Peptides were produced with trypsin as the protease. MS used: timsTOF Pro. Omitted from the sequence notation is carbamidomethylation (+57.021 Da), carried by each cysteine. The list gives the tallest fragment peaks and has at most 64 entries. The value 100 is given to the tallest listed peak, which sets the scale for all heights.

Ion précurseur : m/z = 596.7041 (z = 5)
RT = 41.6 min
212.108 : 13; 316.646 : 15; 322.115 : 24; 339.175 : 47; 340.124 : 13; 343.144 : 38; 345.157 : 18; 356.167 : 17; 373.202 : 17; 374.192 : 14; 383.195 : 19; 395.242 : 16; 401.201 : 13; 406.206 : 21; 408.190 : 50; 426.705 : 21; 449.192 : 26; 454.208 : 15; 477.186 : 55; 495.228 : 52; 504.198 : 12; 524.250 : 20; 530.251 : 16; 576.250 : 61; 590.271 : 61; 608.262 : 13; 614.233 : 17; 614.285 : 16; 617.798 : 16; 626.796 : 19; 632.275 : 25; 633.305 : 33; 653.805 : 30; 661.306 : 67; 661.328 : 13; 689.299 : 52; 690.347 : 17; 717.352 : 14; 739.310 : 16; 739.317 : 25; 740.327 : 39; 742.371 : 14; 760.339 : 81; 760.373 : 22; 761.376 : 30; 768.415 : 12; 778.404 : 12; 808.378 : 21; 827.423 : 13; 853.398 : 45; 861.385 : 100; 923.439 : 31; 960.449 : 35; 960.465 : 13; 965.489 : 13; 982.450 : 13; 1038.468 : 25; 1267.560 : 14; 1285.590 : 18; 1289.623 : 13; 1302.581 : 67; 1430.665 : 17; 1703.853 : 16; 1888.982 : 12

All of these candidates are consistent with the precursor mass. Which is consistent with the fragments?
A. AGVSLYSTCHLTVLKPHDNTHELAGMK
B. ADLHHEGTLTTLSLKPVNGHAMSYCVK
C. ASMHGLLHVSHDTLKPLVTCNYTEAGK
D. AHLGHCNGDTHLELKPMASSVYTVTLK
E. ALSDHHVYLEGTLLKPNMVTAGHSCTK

Choice E (ALSDHHVYLEGTLLKPNMVTAGHSCTK).

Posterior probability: 99%
Marked peaks:
| m/z | ion |
|---|---|
| 316.646 | y5++ |
| 322.115 | internal-SDH-H2O |
| 340.124 | internal-SDH |
| 343.144 | internal-PNM |
| 345.157 | y6++ |
| 374.192 | internal-HHV |
| 401.201 | internal-LEGT |
| 408.190 | y3 |
| 477.186 | internal-SDHH |
| 495.228 | y4 |
| 524.250 | b5 |
| 632.275 | y5 |
| 633.305 | a6 |
| 661.306 | b6 |
| 689.299 | y6 |
| 742.371 | b7-H2O |
| 760.339 | y7 |
| 760.373 | b7 |
| 861.385 | y8 |
| 923.439 | b8 |
| 960.449 | y9 |
| 1285.590 | y12-NH3 |
| 1302.581 | y12 |
| 1430.665 | y13 |
| 1888.982 | b17 |